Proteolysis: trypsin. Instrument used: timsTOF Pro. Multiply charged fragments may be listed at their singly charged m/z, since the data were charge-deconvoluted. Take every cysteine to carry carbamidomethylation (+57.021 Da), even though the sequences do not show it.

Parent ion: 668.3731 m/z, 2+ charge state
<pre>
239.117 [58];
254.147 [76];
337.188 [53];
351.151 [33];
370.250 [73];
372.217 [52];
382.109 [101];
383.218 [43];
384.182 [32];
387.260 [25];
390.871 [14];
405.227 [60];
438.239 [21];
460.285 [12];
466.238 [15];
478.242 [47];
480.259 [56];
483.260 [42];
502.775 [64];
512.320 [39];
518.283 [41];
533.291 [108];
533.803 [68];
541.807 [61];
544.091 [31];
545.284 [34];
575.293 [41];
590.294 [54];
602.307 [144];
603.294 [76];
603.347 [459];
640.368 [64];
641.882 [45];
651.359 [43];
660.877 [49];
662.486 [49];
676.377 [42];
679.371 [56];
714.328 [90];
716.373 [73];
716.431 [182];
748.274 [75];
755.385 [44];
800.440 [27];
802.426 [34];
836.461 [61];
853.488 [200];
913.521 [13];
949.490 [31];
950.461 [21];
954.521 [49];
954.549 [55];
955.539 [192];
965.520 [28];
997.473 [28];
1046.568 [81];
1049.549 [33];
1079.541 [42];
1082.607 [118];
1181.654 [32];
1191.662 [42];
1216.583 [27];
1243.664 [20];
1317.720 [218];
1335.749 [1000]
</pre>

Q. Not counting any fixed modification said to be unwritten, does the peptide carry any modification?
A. No, none.

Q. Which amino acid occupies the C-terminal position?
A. Residue: arginine (R).

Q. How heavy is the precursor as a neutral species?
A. The calculation (m/z − 1.00728) × 2 returns 1334.732 Da.

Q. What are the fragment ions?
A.
y5+ 603.347
y6+ 716.431
y7+ 853.488
y8+ 954.549
y9+ 1082.607
y9++ 541.807
y10+ 1181.654
b3+ 254.147
b5+ 483.260
b9+ 949.490
y3-NH3+ 370.250
y7-NH3+ 836.461
y9-NH3++ 533.291
b5-NH3+ 466.238
b6-H2O+ 602.307
b6-NH3+ 603.294
b7-NH3+ 716.373
b8-H2O+ 802.426
parent+ 1335.749
int. QTHI 480.259
int. PVQTHI 676.377

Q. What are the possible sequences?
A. GPVQTHISEVIR
Certainty: very strong